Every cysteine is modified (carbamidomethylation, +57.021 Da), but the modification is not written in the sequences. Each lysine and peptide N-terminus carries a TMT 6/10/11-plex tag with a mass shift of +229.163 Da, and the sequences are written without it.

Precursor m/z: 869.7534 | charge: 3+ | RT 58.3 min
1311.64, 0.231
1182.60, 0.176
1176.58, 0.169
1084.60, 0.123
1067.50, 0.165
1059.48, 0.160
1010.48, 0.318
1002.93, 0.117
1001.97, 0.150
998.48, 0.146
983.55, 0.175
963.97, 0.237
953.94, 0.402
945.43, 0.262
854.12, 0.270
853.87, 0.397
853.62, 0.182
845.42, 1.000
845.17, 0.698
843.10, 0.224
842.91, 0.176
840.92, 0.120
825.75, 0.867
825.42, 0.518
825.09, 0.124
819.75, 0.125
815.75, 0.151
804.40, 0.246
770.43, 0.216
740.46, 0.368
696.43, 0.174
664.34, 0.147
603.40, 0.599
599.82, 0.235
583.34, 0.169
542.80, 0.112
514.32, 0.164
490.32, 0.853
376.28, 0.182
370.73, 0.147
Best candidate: NGIS[+79.9663]LENNEENTNEHINK
Estimated confidence: secure, 99%
Modified residues: phosphorylation on S4
Calculated mass: 2606.2379 Da
Precursor mass error: +0.2 ppm
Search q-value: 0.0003
Organism: Plasmodium falciparum
Observed mass: 2606.238 Da
Peak assignments:
1311.64, 0.231 b10-H3PO4
1182.60, 0.176 b9-H3PO4
1176.58, 0.169 none
1084.60, 0.123 y7
1067.50, 0.165 b17-H3PO4^2
1059.48, 0.160 b16^2
1010.48, 0.318 b16-H3PO4^2
1002.93, 0.117 b15^2
1001.97, 0.150 none
998.48, 0.146 y15-H3PO4^2
983.55, 0.175 y6
963.97, 0.237 y14^2
953.94, 0.402 b15-H3PO4^2
945.43, 0.262 none
854.12, 0.270 none
853.87, 0.397 none
853.62, 0.182 none
845.42, 1.000 none
845.17, 0.698 none
843.10, 0.224 none
842.91, 0.176 y12^2
840.92, 0.120 none
825.75, 0.867 none
825.42, 0.518 none
825.09, 0.124 none
819.75, 0.125 none
815.75, 0.151 none
804.40, 0.246 none
770.43, 0.216 none
740.46, 0.368 y4
696.43, 0.174 b5-H3PO4
664.34, 0.147 y9^2
603.40, 0.599 y3
599.82, 0.235 y8^2
583.34, 0.169 b4-H3PO4
542.80, 0.112 y7^2
514.32, 0.164 b3
490.32, 0.853 y2
376.28, 0.182 y1
370.73, 0.147 y4^2

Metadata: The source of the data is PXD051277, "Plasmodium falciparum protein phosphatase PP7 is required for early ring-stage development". Sample from Plasmodium falciparum 3D7. Sample details: strain: 3D7 DiCre PP7-HA:loxP; material: schizonts (saponin-lysed parasite pellet); medium: RPMI 1640 with Albumax II in human erythrocytes; extract: SMOAC phosphopeptide enrichment, basic reversed-phase fractionation; tmt channels: vehicle (DMSO) vs rapamycin-induced PP7 disruption, 5 each; fraction: fraction 4. The digestion used trypsin. Fragment spectra were generated by CID and measured on Orbitrap Eclipse.